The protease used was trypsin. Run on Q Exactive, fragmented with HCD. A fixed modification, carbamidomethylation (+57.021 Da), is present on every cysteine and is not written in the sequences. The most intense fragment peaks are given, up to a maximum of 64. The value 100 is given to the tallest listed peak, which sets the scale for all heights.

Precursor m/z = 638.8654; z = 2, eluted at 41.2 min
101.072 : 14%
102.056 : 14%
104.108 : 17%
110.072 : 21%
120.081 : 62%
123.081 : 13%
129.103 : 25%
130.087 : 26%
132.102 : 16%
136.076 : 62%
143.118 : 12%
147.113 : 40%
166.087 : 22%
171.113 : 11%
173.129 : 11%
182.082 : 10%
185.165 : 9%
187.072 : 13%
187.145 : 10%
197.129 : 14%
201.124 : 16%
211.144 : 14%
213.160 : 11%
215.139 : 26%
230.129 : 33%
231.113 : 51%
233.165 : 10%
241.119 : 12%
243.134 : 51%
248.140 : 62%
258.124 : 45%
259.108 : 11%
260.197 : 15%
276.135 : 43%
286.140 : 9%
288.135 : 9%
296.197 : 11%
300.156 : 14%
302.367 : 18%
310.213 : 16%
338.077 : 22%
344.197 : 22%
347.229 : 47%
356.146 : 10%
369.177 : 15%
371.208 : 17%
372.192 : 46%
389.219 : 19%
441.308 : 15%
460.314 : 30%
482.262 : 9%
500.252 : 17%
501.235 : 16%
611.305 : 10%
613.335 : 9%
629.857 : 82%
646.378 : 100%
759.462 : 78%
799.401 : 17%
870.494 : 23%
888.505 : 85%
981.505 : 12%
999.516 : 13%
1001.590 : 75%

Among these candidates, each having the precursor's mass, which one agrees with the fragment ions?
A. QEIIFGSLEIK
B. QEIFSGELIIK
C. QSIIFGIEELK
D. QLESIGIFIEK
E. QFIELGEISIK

Choice E, QFIELGEISIK. Ion types: b and y; matched: 3 for A, 3 for B, 2 for C, 1 for D and 10 for E.

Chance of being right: 0.99
Identified fragments:
y1	147.11
y2	260.20
y3	347.23
y4	460.31
y6	646.38
y7	759.46
y8	888.51
y9	1001.59
b2	276.14
b3	389.22
y1-H2O	129.10
y1-NH3	130.09
y8-H2O	870.49
b2-H2O	258.12
b2-NH3	259.11
b3-H2O	371.21
b3-NH3	372.19
b4-H2O	500.25
b4-NH3	501.24
b5-H2O	613.34
b7-H2O	799.40
b9-H2O	999.52
a1	101.07
a2	248.14
prec-H2O++	629.86
int LG-CO	143.12
int LG	171.11
int IS-CO	173.13
int GE	187.07
int IS	201.12
int IE-CO	215.14
int IE	243.13
int ELG	300.16
immonium E	102.06
immonium F	120.08